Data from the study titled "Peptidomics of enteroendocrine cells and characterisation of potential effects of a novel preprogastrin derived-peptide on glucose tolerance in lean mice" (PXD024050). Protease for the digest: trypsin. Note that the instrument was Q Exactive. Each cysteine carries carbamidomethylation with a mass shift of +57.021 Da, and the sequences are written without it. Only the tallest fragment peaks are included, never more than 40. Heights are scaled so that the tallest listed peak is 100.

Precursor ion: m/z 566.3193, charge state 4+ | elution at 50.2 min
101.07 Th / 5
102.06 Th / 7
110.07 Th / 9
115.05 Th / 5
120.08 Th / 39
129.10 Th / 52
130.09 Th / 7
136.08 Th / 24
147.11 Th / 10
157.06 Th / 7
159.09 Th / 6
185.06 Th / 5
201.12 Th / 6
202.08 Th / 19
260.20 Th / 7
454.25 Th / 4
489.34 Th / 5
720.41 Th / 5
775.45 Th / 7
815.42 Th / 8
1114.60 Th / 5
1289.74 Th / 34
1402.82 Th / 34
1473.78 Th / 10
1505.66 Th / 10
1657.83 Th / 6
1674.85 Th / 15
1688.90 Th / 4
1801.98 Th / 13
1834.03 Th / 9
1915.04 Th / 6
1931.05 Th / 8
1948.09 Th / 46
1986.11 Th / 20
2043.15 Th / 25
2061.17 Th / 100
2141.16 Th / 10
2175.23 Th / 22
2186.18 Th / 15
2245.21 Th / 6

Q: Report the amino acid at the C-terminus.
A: Lysine, K.

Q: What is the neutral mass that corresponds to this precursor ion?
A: With 1.00728 as the proton mass, (m/z − 1.00728) × 4 = 2261.248 Da.

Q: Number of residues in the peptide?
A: 18 residues in total.

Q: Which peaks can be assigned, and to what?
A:
m/z 147.11: y1
m/z 260.20: y2
m/z 489.34: y4
m/z 1289.74: y10
m/z 1402.82: y11
m/z 775.45: y12++
m/z 1948.09: y15
m/z 2061.17: y16
m/z 2175.23: y17
m/z 202.08: b2
m/z 1674.85: b13
m/z 129.10: y1-H2O
m/z 130.09: y1-NH3
m/z 1931.05: y15-NH3
m/z 2043.15: y16-H2O
m/z 185.06: b2-NH3
m/z 1657.83: b13-NH3
m/z 201.12: int(VT)
m/z 101.07: imm. Q
m/z 120.08: imm. F
m/z 159.09: imm. W

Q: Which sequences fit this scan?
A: SNLNRQFLFRPWDVTKLK 0.99

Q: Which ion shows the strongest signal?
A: m/z 2061.17 is labelled y16, which refers to the last 16 residues (LNRQFLFRPWDVTKLK), charge 1+.

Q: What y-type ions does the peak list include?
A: y1, y2, y4, y10, y11, y12, y15, y16 and y17.

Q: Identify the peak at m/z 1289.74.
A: m/z 1289.74 is identified as y10, representing the last 10 residues (FRPWDVTKLK), charge 1+.